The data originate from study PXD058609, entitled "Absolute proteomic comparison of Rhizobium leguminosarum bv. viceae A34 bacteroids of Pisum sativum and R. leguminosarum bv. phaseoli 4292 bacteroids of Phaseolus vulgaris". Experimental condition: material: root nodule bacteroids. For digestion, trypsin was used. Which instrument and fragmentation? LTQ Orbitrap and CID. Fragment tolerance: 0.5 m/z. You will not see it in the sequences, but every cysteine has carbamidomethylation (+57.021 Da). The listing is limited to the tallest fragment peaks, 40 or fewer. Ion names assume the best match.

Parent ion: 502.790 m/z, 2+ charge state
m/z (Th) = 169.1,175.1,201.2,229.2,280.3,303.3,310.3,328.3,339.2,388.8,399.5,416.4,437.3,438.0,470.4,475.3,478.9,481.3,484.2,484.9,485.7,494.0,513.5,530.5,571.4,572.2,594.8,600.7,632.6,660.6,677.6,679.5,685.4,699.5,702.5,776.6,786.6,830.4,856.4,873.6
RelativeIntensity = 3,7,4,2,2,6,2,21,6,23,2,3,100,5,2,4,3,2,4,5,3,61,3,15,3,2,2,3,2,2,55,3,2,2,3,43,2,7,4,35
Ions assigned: 175.1 y1+ +R | 303.3 y2+ +K | 416.4 y3+ +L | 530.5 y4+ +N | 677.6 y5+ +F | 776.6 y6+ +V | 388.8 y6++ | 873.6 y7+ +P | 437.3 y7++ | 229.2 b2+ +MP | 328.3 b3+ +V | 475.3 b4+ +F | 702.5 b6+ +NL | 399.5 y3-NH3+ | 513.5 y4-NH3+ | 660.6 y5-NH3+ | 310.3 b3-H2O+ | 571.4 b5-H2O+ | 685.4 b6-NH3+ | 201.2 a2+ | 494.0 precursor-H2O++
Candidate: MPVFNLKR (prob. 99%)
Modifications: none; Calculated mass: 1003.5637 Da; Cleavages seen: 7 of 7; Observed mass: 1003.565 Da; Residues the ladder does not order: none